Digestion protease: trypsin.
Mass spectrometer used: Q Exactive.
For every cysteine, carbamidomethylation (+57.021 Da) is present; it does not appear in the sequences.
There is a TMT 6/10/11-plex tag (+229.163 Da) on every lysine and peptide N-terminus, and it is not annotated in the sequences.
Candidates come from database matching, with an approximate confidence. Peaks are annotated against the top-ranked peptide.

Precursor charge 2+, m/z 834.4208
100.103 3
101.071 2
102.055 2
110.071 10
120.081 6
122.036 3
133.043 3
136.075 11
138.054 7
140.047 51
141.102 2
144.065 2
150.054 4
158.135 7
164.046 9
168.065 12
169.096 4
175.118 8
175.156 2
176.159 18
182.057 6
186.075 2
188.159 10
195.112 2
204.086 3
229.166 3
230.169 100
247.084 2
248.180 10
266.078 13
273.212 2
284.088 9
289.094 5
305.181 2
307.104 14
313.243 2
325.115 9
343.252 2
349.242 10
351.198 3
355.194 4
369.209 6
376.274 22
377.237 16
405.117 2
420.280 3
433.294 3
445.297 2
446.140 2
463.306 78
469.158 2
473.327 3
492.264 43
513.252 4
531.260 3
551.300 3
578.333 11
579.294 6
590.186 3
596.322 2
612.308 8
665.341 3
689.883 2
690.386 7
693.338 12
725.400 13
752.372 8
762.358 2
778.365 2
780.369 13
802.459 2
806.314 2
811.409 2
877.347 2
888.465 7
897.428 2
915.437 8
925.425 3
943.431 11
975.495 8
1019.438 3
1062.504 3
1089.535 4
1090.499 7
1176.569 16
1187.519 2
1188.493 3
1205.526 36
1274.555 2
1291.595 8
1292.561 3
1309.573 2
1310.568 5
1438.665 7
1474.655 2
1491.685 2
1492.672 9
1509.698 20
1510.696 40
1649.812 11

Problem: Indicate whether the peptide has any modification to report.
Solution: Modifications to report: none.

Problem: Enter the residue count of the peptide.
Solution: Residues: 10.

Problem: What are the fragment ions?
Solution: 230.169 intact tag; 463.306 y2; 492.264 b2; 1205.526 b8; 376.274 y1; 377.237 b1; 1176.569 y8; 725.400 y4; 780.369 b5; 693.338 b4; 136.075 Y immonium; 943.431 b6; 578.333 y3; 349.242 a1; 1291.595 y9; 915.437 a6; 975.495 y6; 752.372 a5; 1090.499 b7; 888.465 y5; 120.081 F immonium; 579.294 b3; 1089.535 y7; 1292.561 b9; 925.425 b6-18; 665.341 a4; 1062.504 a7; 551.300 a3; 1188.493 b8-17; 1274.555 b9-18; 762.358 b5-18; 1187.519 b8-18; 445.297 y2-18

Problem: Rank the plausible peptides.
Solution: FDSNSYFDSK
Confidence: high, 99%

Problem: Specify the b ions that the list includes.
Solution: b1, b2, b3, b4, b5, b6, b7, b8 and b9.

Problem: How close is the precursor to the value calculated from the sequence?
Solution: Theory gives m/z 834.4195; the error is then +1.6 ppm.

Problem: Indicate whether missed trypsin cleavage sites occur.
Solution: It has none.

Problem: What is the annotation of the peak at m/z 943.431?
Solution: The signal at m/z 943.431 is annotated b6: the first 6 residues (FDSNSY), charge 1+.